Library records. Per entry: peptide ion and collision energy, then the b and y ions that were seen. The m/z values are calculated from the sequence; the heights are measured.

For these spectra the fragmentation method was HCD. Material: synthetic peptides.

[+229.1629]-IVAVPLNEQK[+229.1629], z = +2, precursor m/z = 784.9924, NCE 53
343.254	100	b1
376.276	9	y1
442.323	67	b2
504.334	4	y2
513.360	31	b3
612.428	3	b4
633.377	1	y3

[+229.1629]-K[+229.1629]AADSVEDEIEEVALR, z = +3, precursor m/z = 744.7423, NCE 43
175.119	34	y1
288.203	5	y2
294.218	9	b1^2
329.736	9	b2^2
359.240	7	y3
365.255	9	b3^2
422.768	100	b4^2
458.309	18	y4
466.284	29	b5^2
515.818	11	b6^2
580.340	9	b7^2
587.351	12	y5
587.428	3	b1
637.853	33	b8^2
658.465	2	b2
702.375	29	b9^2
716.394	10	y6
758.917	4	b10^2
823.438	4	b11^2
829.478	8	y7
844.529	6	b4
887.959	2	b12^2
931.561	3	b5
958.520	10	y8
1073.547	6	y9
1202.590	5	y10
1274.699	2	b8
1301.658	1	y11
1388.690	5	y12

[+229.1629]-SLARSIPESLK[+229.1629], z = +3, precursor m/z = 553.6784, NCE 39
245.184	1	y2^2
317.202	20	b1
329.216	80	b4^2
372.732	65	b5^2
376.276	87	y1
401.747	59	y5^2
429.274	27	b6^2
430.286	31	b2
458.289	3	y6^2
477.800	8	b7^2
489.360	32	y2
501.323	30	b3
542.322	56	b8^2
576.392	100	y3
579.856	4	y8^2
585.838	23	b9^2
615.374	11	y9^2
642.380	14	b10^2
657.424	4	b4
671.916	11	y10^2
705.434	34	y4
744.457	14	b5
802.487	100	y5
857.541	8	b6
915.571	7	y6
1002.603	7	y7
1083.636	4	b8
1170.668	4	b9
1283.752	3	b10

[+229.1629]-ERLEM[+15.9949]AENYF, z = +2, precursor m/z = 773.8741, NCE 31
166.086	13	y1
329.150	27	y2
359.213	8	b1
443.193	3	y3
452.742	10	b5^2
488.260	6	b6^2
515.314	8	b2
552.781	38	b7^2
609.803	100	b8^2
628.398	5	b3
691.335	46	b9^2
757.441	19	b4
904.476	3	b5
975.513	5	b6
1104.556	16	b7
1188.535	3	y9
1218.599	30	b8
1381.662	3	b9